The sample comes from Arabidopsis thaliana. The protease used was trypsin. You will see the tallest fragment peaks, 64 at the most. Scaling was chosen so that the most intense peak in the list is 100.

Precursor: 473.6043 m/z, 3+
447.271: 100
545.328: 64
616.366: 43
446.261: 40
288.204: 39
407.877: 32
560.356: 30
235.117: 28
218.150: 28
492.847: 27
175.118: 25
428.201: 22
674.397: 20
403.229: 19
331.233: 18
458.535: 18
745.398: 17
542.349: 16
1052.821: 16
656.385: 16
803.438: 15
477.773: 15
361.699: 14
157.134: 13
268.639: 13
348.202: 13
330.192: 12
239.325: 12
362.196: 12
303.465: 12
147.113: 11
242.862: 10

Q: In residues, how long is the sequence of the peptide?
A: Residues: 13.

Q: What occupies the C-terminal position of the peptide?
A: K, lysine.

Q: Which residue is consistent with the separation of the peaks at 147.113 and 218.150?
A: The spacing of 71.037 matches alanine (A), whose residue mass is 71.037.

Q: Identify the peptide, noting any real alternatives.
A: HPIVINEAVDLAK (prob. 0.99)

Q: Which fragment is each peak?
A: 147.113 is y1 | 218.150 is y2 | 235.117 is b2 | 330.192 is b3-H2O | 331.233 is y3 | 348.202 is b3 | 446.261 is y4 | 447.271 is b4 | 542.349 is b5-H2O | 545.328 is y5 | 560.356 is b5 | 616.366 is y6 | 656.385 is b6-H2O | 674.397 is b6 | 803.438 is b7

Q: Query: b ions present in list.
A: b2, b3, b4, b5, b6 and b7.